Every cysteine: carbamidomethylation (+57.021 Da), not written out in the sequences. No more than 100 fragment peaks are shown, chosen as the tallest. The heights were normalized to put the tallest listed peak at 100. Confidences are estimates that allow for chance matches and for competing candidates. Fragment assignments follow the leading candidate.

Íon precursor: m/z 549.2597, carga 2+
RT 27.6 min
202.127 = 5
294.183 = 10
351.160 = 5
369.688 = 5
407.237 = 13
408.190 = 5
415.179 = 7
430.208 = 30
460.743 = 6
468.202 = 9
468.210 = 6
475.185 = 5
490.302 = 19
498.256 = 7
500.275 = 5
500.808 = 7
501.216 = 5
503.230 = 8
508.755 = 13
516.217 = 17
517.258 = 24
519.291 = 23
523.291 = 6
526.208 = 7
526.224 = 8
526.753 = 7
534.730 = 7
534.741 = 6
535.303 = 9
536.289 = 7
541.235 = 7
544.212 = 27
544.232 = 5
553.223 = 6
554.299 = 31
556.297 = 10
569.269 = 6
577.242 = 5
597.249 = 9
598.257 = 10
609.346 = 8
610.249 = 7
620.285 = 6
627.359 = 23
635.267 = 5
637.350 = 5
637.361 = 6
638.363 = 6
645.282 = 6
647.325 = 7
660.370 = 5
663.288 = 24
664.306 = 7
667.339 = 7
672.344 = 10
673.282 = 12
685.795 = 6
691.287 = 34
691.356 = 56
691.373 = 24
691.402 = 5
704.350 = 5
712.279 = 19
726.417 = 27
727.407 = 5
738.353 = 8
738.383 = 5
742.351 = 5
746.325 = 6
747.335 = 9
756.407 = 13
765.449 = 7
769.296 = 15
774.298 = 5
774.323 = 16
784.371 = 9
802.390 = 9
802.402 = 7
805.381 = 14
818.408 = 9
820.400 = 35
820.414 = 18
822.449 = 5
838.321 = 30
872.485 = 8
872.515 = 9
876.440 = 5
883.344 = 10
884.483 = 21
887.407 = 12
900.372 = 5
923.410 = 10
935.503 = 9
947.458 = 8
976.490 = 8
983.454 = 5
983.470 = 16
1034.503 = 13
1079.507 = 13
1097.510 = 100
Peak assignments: y3 (407.237) | y4 (554.299) | y5 (691.356) | y6 (820.400) | y7 (983.470) | b5 (544.212) | b6 (691.287) | b7 (838.321) | y4-CH4SO (490.302) | y4-H2O (536.289) | y5-CH4SO (627.359) | y6-CH4SO (756.407) | y6-H2O (802.390) | y8-CH4SO (976.490) | b5-H2O (526.208) | b6-H2O (673.282) | b7-CH4SO (774.323) | b8-CH4SO (887.407) | a5 (516.217) | a6 (663.288) | prec-CH4SO^2 (517.258) | prec (1097.510) | internal YEHF (577.242)
Putative IDs:
- GGYEHFM[Oxidation]LK, 0.99
Modifications: oxidation on M7
Molecular formula: C50H72N12O14S
Calculated mass: 1096.5012 Da
Precursor error: +3.4 ppm
Intensity explained: 44%
Backbone bonds with an ion: 6 of 8
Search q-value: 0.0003
Measured neutral mass: 1096.505 Da

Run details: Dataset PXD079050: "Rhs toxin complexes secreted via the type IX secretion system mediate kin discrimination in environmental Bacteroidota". The sample analysed here came from Chryseobacterium nematophagum. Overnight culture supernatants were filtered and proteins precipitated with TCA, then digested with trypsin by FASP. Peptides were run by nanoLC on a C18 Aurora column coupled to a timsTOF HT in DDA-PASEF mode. Sample details: material: culture supernatant (secreted proteins); genotype: wild type; time: overnight culture; extract: TCA precipitation. The proteins underwent trypsin digestion. For these measurements the instrument was timsTOF HT.